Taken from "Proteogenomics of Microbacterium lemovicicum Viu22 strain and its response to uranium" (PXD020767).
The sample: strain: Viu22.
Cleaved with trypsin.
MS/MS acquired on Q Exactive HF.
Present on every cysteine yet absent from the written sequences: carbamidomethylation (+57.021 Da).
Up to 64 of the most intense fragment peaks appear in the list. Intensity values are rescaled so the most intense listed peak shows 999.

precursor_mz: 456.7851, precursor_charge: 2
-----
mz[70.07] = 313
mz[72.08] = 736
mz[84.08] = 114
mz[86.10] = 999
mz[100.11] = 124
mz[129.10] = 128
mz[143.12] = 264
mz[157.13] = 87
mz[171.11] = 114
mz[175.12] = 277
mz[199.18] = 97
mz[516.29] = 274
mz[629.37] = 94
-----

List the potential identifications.
VALLAAAQR
How sure: firm, 99%

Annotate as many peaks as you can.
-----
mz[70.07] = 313 unassigned
mz[72.08] = 736 V immonium
mz[84.08] = 114 unassigned
mz[86.10] = 999 L/I immonium
mz[100.11] = 124 unassigned
mz[129.10] = 128 unassigned
mz[143.12] = 264 a2
mz[157.13] = 87 unassigned
mz[171.11] = 114 b2
mz[175.12] = 277 y1
mz[199.18] = 97 unassigned
mz[516.29] = 274 y5
mz[629.37] = 94 y6
-----

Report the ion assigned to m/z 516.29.
The peak at m/z 516.29 comes from y5, that is, the last 5 residues (AAAQR), charge 1+.

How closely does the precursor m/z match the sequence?
By calculation the m/z is 456.7849, which means an error of +0.4 ppm.

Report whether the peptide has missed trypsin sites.
Count: 0.